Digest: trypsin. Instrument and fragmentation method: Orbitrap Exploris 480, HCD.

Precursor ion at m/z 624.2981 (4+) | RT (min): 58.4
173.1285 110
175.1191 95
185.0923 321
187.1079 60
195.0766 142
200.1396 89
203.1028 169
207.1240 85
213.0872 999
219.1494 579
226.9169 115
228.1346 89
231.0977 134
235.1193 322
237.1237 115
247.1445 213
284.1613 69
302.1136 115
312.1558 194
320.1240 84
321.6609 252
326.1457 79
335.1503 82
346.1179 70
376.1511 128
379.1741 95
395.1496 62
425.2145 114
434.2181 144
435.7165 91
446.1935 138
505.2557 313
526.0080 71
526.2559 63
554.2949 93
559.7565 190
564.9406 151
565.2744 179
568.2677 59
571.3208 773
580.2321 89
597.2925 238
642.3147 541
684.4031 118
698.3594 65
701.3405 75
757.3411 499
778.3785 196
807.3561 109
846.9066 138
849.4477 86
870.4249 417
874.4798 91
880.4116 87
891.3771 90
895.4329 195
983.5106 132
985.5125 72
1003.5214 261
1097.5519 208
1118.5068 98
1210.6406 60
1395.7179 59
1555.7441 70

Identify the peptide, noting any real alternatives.
#1 ETYPDVPHC[+57.0215]ANINILDHAVC[+57.0215]R, 99%

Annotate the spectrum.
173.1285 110 ?
175.1191 95 y1
185.0923 321 ?
187.1079 60 ?
195.0766 142 ?
200.1396 89 internal NI-CO
203.1028 169 a2
207.1240 85 internal PH-CO
213.0872 999 b2-H2O
219.1494 579 ?
226.9169 115 ?
228.1346 89 internal NI
231.0977 134 b2
235.1193 322 internal PH
237.1237 115 ?
247.1445 213 ?
284.1613 69 ?
302.1136 115 ?
312.1558 194 internal PDV
320.1240 84 ?
321.6609 252 y5++
326.1457 79 ?
335.1503 82 y2
346.1179 70 internal C[+57.0215]AN
376.1511 128 b3-H2O
379.1741 95 y6++
395.1496 62 internal PHC[+57.0215]
425.2145 114 ?
434.2181 144 y3
435.7165 91 y7++
446.1935 138 ?
505.2557 313 y4
526.0080 71 y18++++
526.2559 63 y18++++ M+1
554.2949 93 ?
559.7565 190 ?
564.9406 151 y14+++
565.2744 179 y14+++ M+1
568.2677 59 ?
571.3208 773 ?
580.2321 89 internal PHC[+57.0215]AN
597.2925 238 y15+++
642.3147 541 y5
684.4031 118 ?
698.3594 65 y12++
701.3405 75 ?
757.3411 499 y6
778.3785 196 y13++
807.3561 109 ?
846.9066 138 y14++
849.4477 86 ?
870.4249 417 y7
874.4798 91 ?
880.4116 87 ?
891.3771 90 ?
895.4329 195 y15++
983.5106 132 y8
985.5125 72 ?
1003.5214 261 ?
1097.5519 208 y9
1118.5068 98 ?
1210.6406 60 y10
1395.7179 59 y12
1555.7441 70 y13